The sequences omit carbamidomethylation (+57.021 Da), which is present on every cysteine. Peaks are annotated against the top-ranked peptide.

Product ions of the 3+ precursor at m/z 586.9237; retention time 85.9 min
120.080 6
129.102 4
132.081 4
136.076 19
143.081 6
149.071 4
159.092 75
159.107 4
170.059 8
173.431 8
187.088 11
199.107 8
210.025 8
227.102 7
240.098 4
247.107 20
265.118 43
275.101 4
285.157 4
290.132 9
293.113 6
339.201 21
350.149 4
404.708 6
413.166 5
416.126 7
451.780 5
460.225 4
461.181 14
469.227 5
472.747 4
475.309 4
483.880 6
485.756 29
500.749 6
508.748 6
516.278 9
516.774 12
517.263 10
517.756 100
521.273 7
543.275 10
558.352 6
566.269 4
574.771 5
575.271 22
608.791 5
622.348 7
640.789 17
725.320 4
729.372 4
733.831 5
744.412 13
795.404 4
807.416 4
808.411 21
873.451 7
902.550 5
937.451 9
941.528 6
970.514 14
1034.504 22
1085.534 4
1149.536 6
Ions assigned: y3 (339.201), y4 (475.309), y5 (622.348), y7 (808.411), y7++ (404.708), y8 (937.451), y8++ (469.227), y9 (1034.504), y9++ (517.756), y10 (1149.536), y10++ (575.271), y11++ (640.789), y12++ (733.831), b2 (293.113), y5-CH4SO (558.352), y7-CH4SO (744.412), y8-CH4SO (873.451), y8-H2O++ (460.225), y9-CH4SO (970.514), y9-CH4SO++ (485.756), y9-H2O++ (508.748), y10-CH4SO (1085.534), y10-H2O++ (566.269), y11-CH4SO++ (608.791), y12-NH3++ (725.320), b2-H2O (275.101), b3-H2O (461.181), a2 (265.118), internal PE-CO (199.107), internal PE (227.102), internal YW (350.149), internal PEGE (413.166), Imm-Y (136.076), Imm-W (159.092)
Proposed peptide: EYWMDPEGEM[+15.9949]K[+8.0142]PGR[+10.0083]
Confidence in the match: confident, 99%
Other candidates: none found
PTMs: oxidation on M10, a heavy SILAC label on K11 and a heavy SILAC label on R14 | Chemical formula: C63[13C]12H109N13[15N]6O25S2 | Share of listed intensity explained: 72% | Cleavages seen: 9 of 13 | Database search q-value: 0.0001 | Source protein: Activated RNA polymerase II transcriptional coactivator p15 (SUB1, P53999) | Residues: 87-100

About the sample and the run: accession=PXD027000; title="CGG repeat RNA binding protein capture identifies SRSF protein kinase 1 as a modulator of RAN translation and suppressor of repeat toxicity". Sample organism: Homo sapiens. Digest: trypsin. Mass spectrometer: Orbitrap Fusion. Fragmentation method: HCD.